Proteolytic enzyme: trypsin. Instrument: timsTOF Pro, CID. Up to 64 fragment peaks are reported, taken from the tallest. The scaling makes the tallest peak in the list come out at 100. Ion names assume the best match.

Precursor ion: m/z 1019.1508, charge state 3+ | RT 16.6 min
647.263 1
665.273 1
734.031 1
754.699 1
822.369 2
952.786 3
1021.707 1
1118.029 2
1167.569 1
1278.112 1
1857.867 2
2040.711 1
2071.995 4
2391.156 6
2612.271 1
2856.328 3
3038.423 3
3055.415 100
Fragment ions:
1857.867 → y17
2071.995 → y19 +LT
1118.029 → y20 2+ +Y
1167.569 → y21 2+ +V
2391.156 → y22 +G
665.273 → b6
647.263 → b6-H2O
3055.415 → precursor
Top hit: TVDEGYGVYLTYNLDGGDRTADVSAFTR
Match confidence: tentative
Neutral mass: 3054.431 Da